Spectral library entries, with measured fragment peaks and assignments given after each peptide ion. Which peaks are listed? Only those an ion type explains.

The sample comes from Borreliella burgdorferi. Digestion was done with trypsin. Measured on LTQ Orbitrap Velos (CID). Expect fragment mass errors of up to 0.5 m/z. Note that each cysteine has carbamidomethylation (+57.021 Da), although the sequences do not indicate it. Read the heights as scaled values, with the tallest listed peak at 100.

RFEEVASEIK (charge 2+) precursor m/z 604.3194
242.26 3 y2-H2O
260.27 15 y2
433.26 5 b3
476.45 4 y4
562.25 8 b4
595.61 34 p-H2O 2+
646.47 5 y6
661.45 9 b5
662.41 3 b5 isotope
732.40 12 b6
733.46 4 b6 isotope
801.39 6 b7-H2O
819.48 6 b7
820.45 3 b7 isotope
920.49 4 a8
930.47 3 b8-H2O
931.46 4 b8-NH3
948.46 100 b8
949.48 37 b8 isotope
1051.55 3 y9
1061.56 33 b9
1062.54 17 b9 isotope
Confidence in the match: confident

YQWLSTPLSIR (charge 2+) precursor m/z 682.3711
275.18 5 b2-NH3
292.20 22 b2
375.34 4 y3
478.19 18 b3
479.24 3 b3 isotope
536.92 6 y9 2+
563.33 4 a4
585.41 33 y5
586.43 6 y5 isotope
591.38 26 b4
592.35 6 b4 isotope
600.96 3 y10 2+
673.25 17 p-H2O 2+
761.32 6 b6-H2O
773.48 62 y7
774.50 15 y7 isotope
779.27 11 b6
886.54 36 y8
887.63 11 y8 isotope
1072.58 100 y9
1073.68 40 y9 isotope
Confidence in the match: confident